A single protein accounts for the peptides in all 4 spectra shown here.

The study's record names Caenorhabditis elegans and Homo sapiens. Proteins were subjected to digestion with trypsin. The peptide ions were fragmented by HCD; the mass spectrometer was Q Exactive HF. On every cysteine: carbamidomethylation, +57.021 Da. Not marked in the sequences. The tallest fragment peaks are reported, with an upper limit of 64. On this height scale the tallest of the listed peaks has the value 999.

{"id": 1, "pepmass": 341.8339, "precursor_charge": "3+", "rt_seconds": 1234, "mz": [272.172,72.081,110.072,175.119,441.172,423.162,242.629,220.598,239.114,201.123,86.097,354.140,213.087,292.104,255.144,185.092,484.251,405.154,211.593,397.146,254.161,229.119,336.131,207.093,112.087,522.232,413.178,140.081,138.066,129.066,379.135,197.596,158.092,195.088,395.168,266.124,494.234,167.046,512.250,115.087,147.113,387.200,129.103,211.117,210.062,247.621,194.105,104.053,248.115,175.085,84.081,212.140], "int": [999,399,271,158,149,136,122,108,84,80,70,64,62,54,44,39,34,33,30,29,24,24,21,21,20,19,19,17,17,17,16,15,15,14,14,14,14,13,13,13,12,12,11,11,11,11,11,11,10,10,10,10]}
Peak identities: y2 = 272.172, imm(V) = 72.081, imm(H) = 110.072, y1 = 175.119, b4 = 441.172, b4-H2O = 423.162, y4 2+ = 242.629, b2 = 239.114, b3 = 354.140, internal PD = 213.087, y2-NH3 = 255.144, internal PD-CO = 185.092, y4 = 484.251, y2-H2O = 254.161, b3-H2O = 336.131, imm(R-NH3) = 112.087, b5-H2O = 522.232, a4 = 413.178, y1-NH3 = 158.092, p 2+ = 512.250, y3 = 387.200, a2 = 211.117, y3 2+ = 194.105
Shortlist:
- HTDSVPDPR - 0.99

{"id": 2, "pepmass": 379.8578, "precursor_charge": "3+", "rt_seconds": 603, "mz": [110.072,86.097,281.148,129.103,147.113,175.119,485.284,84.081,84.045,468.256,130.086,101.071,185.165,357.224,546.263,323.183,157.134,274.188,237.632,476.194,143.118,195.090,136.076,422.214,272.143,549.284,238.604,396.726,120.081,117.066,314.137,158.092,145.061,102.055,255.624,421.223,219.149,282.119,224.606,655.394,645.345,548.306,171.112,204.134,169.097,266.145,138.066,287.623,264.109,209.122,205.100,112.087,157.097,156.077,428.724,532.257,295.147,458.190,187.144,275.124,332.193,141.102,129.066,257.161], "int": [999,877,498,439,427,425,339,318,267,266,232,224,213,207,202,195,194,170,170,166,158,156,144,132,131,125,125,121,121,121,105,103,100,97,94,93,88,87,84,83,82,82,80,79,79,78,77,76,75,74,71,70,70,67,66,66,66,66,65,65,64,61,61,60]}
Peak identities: imm(H) = 110.072, imm(L/I) = 86.097, y1 = 175.119, y4-CH4SO = 485.284, imm(Q-NH3) = 84.045, imm(Q) = 101.071, y3-CH4SO = 357.224, y2 = 274.188, y4 = 549.284, b5 2+ = 238.604, y7-CH4SO 2+ = 396.726, a2 = 117.066, y1-NH3 = 158.092, b2 = 145.061, y3 = 421.223, b3 = 282.119, y6-CH4SO = 655.394, y5-NH3 = 645.345, b3-H2O = 264.109, imm(R-NH3) = 112.087, y7 2+ = 428.724, y4-NH3 = 532.257, b6 2+ = 295.147, b5-H2O = 458.190, y2-NH3 = 257.161
Shortlist:
- SGHHGIQM[Oxidation]VR - 0.99

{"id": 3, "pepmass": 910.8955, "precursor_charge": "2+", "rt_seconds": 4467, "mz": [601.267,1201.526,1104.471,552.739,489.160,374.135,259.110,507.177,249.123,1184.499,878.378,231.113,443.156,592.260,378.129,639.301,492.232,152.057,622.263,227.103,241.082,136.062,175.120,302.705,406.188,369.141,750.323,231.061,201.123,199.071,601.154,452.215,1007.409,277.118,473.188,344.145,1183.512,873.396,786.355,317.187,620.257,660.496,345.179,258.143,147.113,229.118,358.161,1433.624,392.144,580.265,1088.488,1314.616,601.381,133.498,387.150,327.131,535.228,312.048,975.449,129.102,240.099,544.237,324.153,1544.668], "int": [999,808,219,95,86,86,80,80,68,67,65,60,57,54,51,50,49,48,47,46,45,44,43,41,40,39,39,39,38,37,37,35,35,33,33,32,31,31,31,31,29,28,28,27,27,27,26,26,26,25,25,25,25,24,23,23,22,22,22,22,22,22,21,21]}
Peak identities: y10 2+ = 601.267, y10 = 1201.526, y9 = 1104.471, y9 2+ = 552.739, b4-H2O = 489.160, b3-H2O = 374.135, b2-H2O = 259.110, b4 = 507.177, a2 = 249.123, y10-NH3 = 1184.499, y7 = 878.378, y10-H2O 2+ = 592.260, internal FDD = 378.129, y5 = 622.263, internal PE = 227.103, y1 = 175.120, y3 = 406.188, y6 = 750.323, internal DD = 231.061, internal DL-CO = 201.123, internal PPEQ = 452.215, y8 = 1007.409, b2 = 277.118, internal DDL = 344.145, y10-H2O = 1183.512, b5 = 620.257, internal DL = 229.118, b3 = 392.144, y11 = 1314.616, y4 = 535.228, y9-NH3 2+ = 544.237, internal PPE = 324.153, y13 = 1544.668
Shortlist:
- EFDDLPPEQQSEACR - 0.99

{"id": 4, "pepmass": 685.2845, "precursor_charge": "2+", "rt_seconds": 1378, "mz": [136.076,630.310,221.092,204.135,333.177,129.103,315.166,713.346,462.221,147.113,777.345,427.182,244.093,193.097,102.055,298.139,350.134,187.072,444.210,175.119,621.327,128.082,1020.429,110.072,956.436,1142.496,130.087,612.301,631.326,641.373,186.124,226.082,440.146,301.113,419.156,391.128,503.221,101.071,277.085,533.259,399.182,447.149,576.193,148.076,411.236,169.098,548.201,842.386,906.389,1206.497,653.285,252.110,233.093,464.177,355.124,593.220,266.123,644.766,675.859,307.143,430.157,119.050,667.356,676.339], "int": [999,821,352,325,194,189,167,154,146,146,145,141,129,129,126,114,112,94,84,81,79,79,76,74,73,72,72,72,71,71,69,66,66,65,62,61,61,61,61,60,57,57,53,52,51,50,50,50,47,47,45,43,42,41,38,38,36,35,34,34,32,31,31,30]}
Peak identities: imm(Y) = 136.076, y6 = 630.310, b2 = 221.092, y2 = 204.135, y3 = 333.177, y1-H2O = 129.103, y3-H2O = 315.166, y7-CH4SO = 713.346, y4 = 462.221, y1 = 147.113, y7 = 777.345, internal PAEE = 427.182, internal EN = 244.093, a2 = 193.097, imm(E) = 102.055, internal PAE = 298.139, b3 = 350.134, internal GE = 187.072, y4-H2O = 444.210, y9 = 1020.429, y9-CH4SO = 956.436, y11-CH4SO = 1142.496, y1-NH3 = 130.087, y6-H2O = 612.301, y2-H2O = 186.124, internal EN-H2O = 226.082, internal GEN = 301.113, internal NEM[Oxidation] = 391.128, internal EM[Oxidation] = 277.085, y5 = 533.259, b4-NH3 = 447.149, b5-NH3 = 576.193, internal PA = 169.098, y8-CH4SO = 842.386, y8 = 906.389, y11 = 1206.497, p-CH4SO 2+ = 653.285, b4 = 464.177, b5 = 593.220, y6-NH3 2+ = 307.143, internal GENE = 430.157
Shortlist:
- YGENEM[Oxidation]PAEEGK - 0.99

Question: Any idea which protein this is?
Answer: Calcium-transporting ATPase (sca-1, G5EEK8, Caenorhabditis elegans).

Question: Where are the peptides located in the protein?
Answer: YGENEMPAEEGK (35-46), SGHHGIQMVR (134-143), HTDSVPDPR (192-200), EFDDLPPEQQSEACR (658-672).

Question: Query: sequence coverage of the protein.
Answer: The protein has 1059 residues and they cover 46 of them (4%).